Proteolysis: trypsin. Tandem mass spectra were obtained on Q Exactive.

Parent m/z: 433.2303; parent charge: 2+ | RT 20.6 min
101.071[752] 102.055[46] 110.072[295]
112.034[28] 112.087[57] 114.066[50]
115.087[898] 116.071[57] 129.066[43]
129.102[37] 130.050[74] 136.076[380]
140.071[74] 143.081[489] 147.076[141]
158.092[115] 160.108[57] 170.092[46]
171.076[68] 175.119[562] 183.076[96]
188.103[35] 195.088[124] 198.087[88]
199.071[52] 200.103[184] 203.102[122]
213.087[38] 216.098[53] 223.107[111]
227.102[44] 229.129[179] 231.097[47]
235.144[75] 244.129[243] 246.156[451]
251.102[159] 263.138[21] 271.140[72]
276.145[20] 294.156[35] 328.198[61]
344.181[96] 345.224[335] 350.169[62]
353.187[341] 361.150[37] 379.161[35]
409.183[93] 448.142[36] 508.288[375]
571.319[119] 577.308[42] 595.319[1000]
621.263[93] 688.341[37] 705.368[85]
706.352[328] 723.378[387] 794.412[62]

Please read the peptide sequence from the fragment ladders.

Precursor at m/z 433.2303 and 2+, hence neutral mass 864.446 Da.

y series, read from the C-terminus, starting from water plus a proton (19.018):
y1 175.119: +156.101 = R
y2 246.156: +71.037 = A
y3 345.224: +99.068 = V
y4 508.288: +163.064 = Y
y5 595.319: +87.031 = S
y6 723.378: +128.059 = Q
y7 794.412: +71.034 = A
Final y -> MH+: 71.04 = A

b series, read from the N-terminus, starting from a proton (1.007):
b2 143.081: +142.074 = a mass that would fit A + A
b3 271.140: +128.059 = Q

The match is the peptide AAQSYVAR. Its calculated mass is 864.445 Da.

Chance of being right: 0.99
Explained peaks: y(1) = 175.119, y(2) = 246.156, y(3) = 345.224, y(4) = 508.288, y(5) = 595.319, y(6) = 723.378, y(7) = 794.412, b(2) = 143.081, b(3) = 271.140, y(1)-NH3 = 158.092, y(2)-NH3 = 229.129, y(3)-NH3 = 328.198, y(5)-H2O = 577.308, y(6)-H2O = 705.368, y(6)-NH3 = 706.352, y(6)-H2O^2+ = 353.187, a(2) = 115.087, int QS-CO = 188.103, int QS-H2O = 198.087, int AQ = 200.103, int QS = 216.098, int SY-CO = 223.107, int YV-CO = 235.144, int SY = 251.102, int YV = 263.138, int SYV = 350.169, int QSY-H2O = 361.150, int QSY = 379.161, imm(Q) = 101.071, imm(R-NH3) = 112.087, imm(Y) = 136.076